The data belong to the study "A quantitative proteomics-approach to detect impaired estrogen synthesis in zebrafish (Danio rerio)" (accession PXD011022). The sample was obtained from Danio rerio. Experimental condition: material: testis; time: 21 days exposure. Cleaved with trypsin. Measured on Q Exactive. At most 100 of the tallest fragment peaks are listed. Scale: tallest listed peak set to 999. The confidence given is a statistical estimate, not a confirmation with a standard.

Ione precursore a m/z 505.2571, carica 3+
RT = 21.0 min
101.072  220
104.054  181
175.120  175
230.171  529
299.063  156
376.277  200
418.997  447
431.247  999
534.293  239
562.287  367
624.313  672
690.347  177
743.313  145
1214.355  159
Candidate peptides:
  [+229.1629]-GGSMQTVSSQFR - 0.90
Modifications: a TMT 6/10/11-plex tag on the N-terminus
Theoretical neutral mass: 1512.7558 Da
Matched intensity: 76%
Backbone bonds with an ion: 5 of 11
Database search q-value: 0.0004
Observed mass: 1512.749 Da
Order not fixed by the main ion series: G1-S3, T6-V7, S8-F11
Peaks accounted for: 101.07 (imm(Q)), 104.05 (imm(M)), 175.12 (y1), 230.17 (tag ion), 431.25 (b3), 534.29 (a4), 562.29 (b4), 624.31 (y5), 690.35 (b5)